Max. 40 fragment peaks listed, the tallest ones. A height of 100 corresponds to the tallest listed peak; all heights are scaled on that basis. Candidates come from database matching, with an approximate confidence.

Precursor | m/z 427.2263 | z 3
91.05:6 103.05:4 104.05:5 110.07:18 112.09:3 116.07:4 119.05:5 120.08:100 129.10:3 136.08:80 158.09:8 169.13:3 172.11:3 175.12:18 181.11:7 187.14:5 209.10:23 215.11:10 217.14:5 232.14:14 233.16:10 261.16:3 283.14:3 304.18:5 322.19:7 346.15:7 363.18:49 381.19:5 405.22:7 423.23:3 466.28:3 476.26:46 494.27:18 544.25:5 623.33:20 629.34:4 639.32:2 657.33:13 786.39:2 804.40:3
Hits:
1. HAITAYFIMGR	0.99
Mods: none | Error: +2.2 ppm | Explained intensity: 91% | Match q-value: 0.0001 | Observed mass: 1278.657 Da | Residues whose order the peaks leave open: H1-A2
Assigned peaks: 175.12: y1, 232.14: y2, 363.18: y3, 476.26: y4, 623.33: y5, 786.39: y6, 209.10: b2, 322.19: b3, 423.23: b4, 494.27: b5, 657.33: b6, 804.40: b7, 158.09: y1-NH3, 215.11: y2-NH3, 346.15: y3-NH3, 304.18: b3-H2O, 405.22: b4-H2O, 639.32: b6-H2O, 181.11: a2, 466.28: a5, 629.34: a6, 233.16: internal FI-CO, 261.16: internal FI, 104.05: immonium M, 110.07: immonium H, 112.09: immonium R-NH3, 120.08: immonium F, 136.08: immonium Y

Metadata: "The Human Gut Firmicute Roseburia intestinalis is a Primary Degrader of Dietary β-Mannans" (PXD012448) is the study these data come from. The sample under study is from Roseburia intestinalis L1-82. Mid-exponential cultures; bead-beating lysis, TCA precipitation, SDS-PAGE cut into five slices, in-gel tryptic digestion, C18 ZipTip desalting; nanoLC-MS/MS on Q Exactive; MaxQuant label-free quantification. Enzyme used for proteolysis: trypsin. Recorded with HCD fragmentation (instrument: Q Exactive).